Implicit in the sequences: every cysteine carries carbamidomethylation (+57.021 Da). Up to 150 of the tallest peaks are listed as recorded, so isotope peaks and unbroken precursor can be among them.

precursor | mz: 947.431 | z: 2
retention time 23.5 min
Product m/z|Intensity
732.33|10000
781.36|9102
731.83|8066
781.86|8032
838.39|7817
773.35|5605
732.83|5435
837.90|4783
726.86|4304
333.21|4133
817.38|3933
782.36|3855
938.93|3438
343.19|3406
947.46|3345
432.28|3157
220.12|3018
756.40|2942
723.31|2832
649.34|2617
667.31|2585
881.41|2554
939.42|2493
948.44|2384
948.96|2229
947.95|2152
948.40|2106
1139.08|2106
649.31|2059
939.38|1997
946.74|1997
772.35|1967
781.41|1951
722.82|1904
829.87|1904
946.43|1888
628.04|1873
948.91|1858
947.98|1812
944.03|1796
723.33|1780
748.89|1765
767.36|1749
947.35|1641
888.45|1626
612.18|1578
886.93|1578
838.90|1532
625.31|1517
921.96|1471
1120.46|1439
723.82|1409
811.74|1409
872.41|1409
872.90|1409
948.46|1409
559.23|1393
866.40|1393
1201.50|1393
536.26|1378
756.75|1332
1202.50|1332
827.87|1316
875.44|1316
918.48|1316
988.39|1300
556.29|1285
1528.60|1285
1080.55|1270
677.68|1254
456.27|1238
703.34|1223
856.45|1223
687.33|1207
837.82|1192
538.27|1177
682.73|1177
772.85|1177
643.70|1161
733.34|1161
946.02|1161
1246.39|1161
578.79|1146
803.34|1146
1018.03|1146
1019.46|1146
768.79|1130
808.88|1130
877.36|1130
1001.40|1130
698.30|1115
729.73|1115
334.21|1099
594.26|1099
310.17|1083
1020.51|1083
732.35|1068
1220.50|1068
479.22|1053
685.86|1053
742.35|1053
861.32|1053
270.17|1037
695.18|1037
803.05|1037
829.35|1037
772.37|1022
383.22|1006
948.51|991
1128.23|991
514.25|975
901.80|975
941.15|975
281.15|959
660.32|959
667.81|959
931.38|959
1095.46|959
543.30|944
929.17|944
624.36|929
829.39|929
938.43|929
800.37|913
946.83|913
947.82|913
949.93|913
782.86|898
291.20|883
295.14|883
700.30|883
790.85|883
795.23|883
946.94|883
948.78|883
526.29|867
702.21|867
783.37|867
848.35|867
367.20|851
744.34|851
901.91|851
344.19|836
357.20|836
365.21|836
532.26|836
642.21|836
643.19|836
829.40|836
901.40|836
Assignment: QTGSGTQTNMNVNEVISN [strong]
Modifications: none
Matched intensity: 10%
Source protein: Fumarate hydratase, mitochondrial (FH, P07954)
Residues: 142-159
Stretches of unproven order: Q1-T6, T8-N9, V12-E14, S17-N18
Matched peaks:
mz,ion
333.21,y_3
432.28,y_4
220.12,y_2
888.45,y_8
1120.46,b_11
1201.50,b_12-18
875.44,b_9
988.39,b_10-18
1019.46,y_9
270.17,b_3-17
514.25,b_6-18
660.32,b_7
938.43,p-18^2
744.34,b_8-17
357.20,b_4-17
532.26,b_6
642.21,b_7-18

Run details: Species sampled: Homo sapiens. Conditions of this sample: material: neural retina; clinical group: healthy (no visual impairment). The peptides result from digestion with chymotrypsin. Acquired on timsTOF Pro 2. The fragment scans are low resolution (about ±0.5 m/z).